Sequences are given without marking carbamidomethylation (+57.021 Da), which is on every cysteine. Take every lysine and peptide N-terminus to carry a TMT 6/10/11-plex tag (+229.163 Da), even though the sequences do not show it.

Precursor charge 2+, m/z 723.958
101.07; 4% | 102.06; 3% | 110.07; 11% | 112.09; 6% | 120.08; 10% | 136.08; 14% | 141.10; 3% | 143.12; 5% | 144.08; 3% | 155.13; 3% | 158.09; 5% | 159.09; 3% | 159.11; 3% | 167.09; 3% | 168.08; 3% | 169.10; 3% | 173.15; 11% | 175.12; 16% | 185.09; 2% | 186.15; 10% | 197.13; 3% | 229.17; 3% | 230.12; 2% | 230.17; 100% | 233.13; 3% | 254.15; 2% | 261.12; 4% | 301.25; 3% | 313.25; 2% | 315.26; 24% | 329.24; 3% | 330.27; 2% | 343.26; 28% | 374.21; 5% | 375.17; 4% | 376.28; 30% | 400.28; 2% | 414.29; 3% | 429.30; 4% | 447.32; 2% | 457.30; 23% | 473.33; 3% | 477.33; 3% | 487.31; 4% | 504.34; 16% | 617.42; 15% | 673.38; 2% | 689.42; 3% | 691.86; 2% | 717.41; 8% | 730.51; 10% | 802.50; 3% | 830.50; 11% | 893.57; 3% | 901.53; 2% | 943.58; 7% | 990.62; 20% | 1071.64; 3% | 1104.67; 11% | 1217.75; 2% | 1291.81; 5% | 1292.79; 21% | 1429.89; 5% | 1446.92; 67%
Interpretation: INPYLIQK
Reliability: very high, 99%
PTMs: only the fixed ones
Intensity explained: 70%
Bonds covered: 7 of 7
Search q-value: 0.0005
Order taken from the database: none
What each peak is: 376.28 y1 | 504.34 y2 | 617.42 y3 | 730.51 y4 | 893.57 y5 | 990.62 y6 | 1104.67 y7 | 343.26 b1 | 457.30 b2 | 717.41 b4 | 830.50 b5 | 943.58 b6 | 1071.64 b7 | 487.31 y2-NH3 | 315.26 a1 | 429.30 a2 | 689.42 a4 | 802.50 a5 | 1446.92 parent | 374.21 PYL internal | 375.17 NPY internal | 101.07 Q immonium | 136.08 Y immonium | 230.17 intact tag

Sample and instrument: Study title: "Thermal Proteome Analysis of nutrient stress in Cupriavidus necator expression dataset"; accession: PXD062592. Sample from Cupriavidus necator H16. Sample details: strain: H16; material: cells. Proteins were digested with trypsin. Instrument | Q Exactive. These are deconvoluted peaks, so an ion of higher charge, the precursor included, can appear at its 1+ m/z.